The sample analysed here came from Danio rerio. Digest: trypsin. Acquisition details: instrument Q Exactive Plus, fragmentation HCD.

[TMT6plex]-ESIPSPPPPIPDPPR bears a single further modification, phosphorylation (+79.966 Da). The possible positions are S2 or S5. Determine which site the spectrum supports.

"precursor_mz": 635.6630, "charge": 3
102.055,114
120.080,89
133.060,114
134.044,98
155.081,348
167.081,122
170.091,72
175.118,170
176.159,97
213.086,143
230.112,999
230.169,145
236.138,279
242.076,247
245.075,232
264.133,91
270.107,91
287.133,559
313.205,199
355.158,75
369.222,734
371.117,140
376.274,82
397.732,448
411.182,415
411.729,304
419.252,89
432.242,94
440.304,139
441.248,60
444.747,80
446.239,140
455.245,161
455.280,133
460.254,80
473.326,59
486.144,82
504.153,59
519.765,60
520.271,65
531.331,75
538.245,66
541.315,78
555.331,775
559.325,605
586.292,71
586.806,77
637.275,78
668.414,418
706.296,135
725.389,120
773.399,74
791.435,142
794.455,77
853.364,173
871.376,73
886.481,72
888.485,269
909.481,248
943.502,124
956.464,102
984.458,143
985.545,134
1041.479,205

The assignment to S5 agrees with b2 at 446.239 and b3 at 559.325, while the assignment to S2 does not. The site is S5, and the peptide is written [TMT6plex]-ESIPS[Phospho]PPPPIPDPPR.

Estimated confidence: 0.99
What each peak is: 175.118 y1, 369.222 y3, 791.435 y7, 888.485 y8, 444.747 y8^2, 985.545 y9, 446.239 b2, 559.325 b3, 541.315 b3-H2O, 531.331 a3, 520.271 int PPIPD, 102.055 immonium E, 230.169 intact tag